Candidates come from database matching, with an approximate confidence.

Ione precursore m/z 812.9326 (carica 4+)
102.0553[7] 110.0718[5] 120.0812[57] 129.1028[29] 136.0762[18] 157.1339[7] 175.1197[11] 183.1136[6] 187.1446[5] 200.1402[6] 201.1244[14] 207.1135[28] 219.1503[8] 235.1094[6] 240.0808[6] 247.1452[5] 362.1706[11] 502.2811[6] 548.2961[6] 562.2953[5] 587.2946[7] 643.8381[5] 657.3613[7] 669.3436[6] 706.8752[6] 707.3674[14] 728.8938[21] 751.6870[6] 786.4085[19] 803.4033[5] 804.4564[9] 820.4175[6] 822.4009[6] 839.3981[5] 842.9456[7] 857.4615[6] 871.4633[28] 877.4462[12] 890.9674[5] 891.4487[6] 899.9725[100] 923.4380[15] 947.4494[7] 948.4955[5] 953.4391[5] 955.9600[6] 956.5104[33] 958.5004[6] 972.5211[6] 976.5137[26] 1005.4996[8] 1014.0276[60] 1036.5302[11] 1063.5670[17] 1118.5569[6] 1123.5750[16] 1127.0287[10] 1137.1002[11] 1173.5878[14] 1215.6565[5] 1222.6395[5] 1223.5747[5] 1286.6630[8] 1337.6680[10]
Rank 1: AKNITEYGVFVDLGGLDGLLHITDMSWKR, secure, 99%
Modifications: none
Elemental formula: C147H230N38O43S
Share of listed intensity explained: 77%
Bonds covered: 20 of 28
Protein match: Small ribosomal subunit protein bS1 (rpsA, Q726F8)
Position in protein: 215-243
Neutral mass: 3247.701 Da
Interpreted peaks: 102.06 [Imm-E] | 110.07 [Imm-H] | 120.08 [Imm-F] | 136.08 [Imm-Y] | 175.12 [y1] | 183.11 [b2-NH3] | 200.14 [b2] | 219.15 [int VF-CO] | 247.15 [int VF] | 362.17 [int FVD] | 562.30 [b10 2+] | 587.29 [y9 2+] | 643.84 [y10 2+] | 657.36 [b6] | 669.34 [b12 2+] | 707.37 [y5] | 728.89 [y12 2+] | 786.41 [y13 2+] | 803.40 [b7-NH3] | 820.42 [b7] | 822.40 [y6] | 842.95 [y14 2+] | 871.46 [y15 2+] | 877.45 [b8] | 890.97 [y16-H2O 2+] | 891.45 [y16-NH3 2+] | 899.97 [y16 2+] | 923.44 [y7] | 956.51 [y17 2+] | 958.50 [b9-H2O] | 976.51 [b9] | 1005.50 [y18-NH3 2+] | 1014.03 [y18 2+] | 1036.53 [y8] | 1063.57 [y19 2+] | 1123.58 [b10] | 1137.10 [y20 2+] | 1173.59 [y9] | 1222.64 [b11] | 1286.66 [y10] | 1337.67 [b12]

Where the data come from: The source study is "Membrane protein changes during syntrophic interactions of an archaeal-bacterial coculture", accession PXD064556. Species in the dataset: Nitratidesulfovibrio vulgaris str. Hildenborough and Methanococcus maripaludis S2. Sample details: material: whole cells; medium: CCMA medium, anaerobic, 37 °C; time: stationary phase. Protease for the digest: trypsin. The peptide ions were fragmented by HCD; the mass spectrometer was Orbitrap Exploris 480.